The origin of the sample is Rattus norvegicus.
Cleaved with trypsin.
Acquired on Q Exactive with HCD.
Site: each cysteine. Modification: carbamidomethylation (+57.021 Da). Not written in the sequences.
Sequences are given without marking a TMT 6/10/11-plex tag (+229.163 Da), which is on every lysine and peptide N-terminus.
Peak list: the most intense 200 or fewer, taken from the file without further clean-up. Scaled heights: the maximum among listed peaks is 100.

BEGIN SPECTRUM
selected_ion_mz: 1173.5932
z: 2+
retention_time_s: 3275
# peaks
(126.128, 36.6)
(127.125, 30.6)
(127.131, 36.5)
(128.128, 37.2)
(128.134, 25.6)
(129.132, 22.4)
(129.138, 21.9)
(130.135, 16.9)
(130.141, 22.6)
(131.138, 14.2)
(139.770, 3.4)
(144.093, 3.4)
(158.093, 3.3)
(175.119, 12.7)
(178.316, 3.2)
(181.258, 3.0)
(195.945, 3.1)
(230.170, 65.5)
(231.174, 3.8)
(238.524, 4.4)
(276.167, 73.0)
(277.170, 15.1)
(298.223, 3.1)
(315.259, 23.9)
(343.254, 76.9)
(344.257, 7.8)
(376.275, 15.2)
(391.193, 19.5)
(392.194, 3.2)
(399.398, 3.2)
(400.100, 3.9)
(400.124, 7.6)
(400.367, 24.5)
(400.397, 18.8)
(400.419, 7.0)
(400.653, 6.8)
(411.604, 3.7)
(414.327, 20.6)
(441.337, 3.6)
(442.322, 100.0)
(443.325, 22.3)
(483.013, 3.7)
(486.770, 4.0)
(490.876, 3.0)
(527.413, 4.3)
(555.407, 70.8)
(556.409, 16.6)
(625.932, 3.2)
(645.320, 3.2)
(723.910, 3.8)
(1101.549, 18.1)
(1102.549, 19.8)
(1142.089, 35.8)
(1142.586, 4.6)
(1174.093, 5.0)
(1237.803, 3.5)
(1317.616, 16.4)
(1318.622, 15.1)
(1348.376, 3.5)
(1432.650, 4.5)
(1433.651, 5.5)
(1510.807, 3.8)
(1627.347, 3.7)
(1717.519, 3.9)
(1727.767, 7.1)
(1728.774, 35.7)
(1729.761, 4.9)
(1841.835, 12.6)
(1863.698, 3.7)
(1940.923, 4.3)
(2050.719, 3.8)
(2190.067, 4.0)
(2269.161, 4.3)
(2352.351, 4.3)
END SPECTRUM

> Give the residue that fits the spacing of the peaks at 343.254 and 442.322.
The gap amounts to 99.068; the matching residue is valine (V) at residue mass 99.068.

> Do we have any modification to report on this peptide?
Yes. Present: oxidation on M5.

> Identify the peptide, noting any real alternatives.
1. LVLPM(+15.99)DDSEPALNSLDDTR, probability 99%

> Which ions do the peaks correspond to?
126.128 is tag reporter, 127.125 is tag reporter, 127.131 is tag reporter, 128.128 is tag reporter, 128.134 is tag reporter, 129.132 is tag reporter, 129.138 is tag reporter, 130.135 is tag reporter, 130.141 is tag reporter, 131.138 is tag reporter, 158.093 is y1-NH3+, 175.119 is y1+, 230.170 is cleaved tag, 231.174 is cleaved tag 13C, 276.167 is y2+, 277.170 is y2+ 13C, 315.259 is a1+, 343.254 is b1+, 344.257 is b1+ 13C, 391.193 is y3+, 392.194 is y3+ 13C, 414.327 is a2+, 442.322 is b2+, 443.325 is b2+ 13C, 527.413 is a3+, 555.407 is b3+, 556.409 is b3+ 13C, 1101.549 is y10+, 1102.549 is y10+ 13C, 1317.616 is y12+, 1318.622 is y12+ 13C, 1432.650 is y13+, 1433.651 is y13+ 13C, 1727.767 is y16-CH4SO+

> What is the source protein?
Sodium/hydrogen exchanger 6 (Slc9a6, D3ZJ86), residues 699 to 717.

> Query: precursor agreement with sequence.
The mass error is +4.0 ppm, as the calculated m/z is 1173.5884.

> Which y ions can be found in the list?
y1, y2, y3, y10, y12 and y13.